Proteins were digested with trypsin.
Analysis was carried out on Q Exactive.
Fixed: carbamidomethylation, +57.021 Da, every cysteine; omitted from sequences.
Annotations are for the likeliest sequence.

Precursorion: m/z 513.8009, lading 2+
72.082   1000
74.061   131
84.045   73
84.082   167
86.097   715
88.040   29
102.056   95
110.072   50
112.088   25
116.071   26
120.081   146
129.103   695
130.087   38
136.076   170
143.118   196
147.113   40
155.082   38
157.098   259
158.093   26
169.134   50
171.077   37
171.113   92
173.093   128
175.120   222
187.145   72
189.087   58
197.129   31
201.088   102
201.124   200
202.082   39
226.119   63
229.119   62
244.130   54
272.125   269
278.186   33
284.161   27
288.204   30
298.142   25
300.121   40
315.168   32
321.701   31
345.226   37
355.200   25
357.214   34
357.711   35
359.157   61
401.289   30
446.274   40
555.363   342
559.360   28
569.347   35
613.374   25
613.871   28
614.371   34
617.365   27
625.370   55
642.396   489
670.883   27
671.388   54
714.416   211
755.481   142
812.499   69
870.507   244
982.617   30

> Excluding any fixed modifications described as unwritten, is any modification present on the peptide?
Negative.

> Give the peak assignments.
| m/z | ion |
|---|---|
| 72.082 | imm(V) |
| 86.097 | imm(L/I) |
| 88.040 | imm(D) |
| 112.088 | imm(R-17) |
| 129.103 | a2 |
| 143.118 | internal VA-28 |
| 157.098 | b2 |
| 158.093 | y1-17 |
| 169.134 | internal PV-28 |
| 171.113 | internal VA |
| 175.120 | y1 |
| 197.129 | internal PV |
| 201.124 | internal IS |
| 229.119 | internal DI |
| 244.130 | a3 |
| 272.125 | b3 |
| 278.186 | y5^2 |
| 284.161 | internal SPV |
| 288.204 | y2 |
| 321.701 | y6^2 |
| 355.200 | internal SPVA |
| 555.363 | y5 |
| 625.370 | y6-17 |
| 642.396 | y6 |
| 755.481 | y7 |
| 870.507 | y8 |

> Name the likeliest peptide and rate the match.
{"GVDISPVALR": "near certain"}

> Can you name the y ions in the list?
y1, y2, y5, y6, y7 and y8.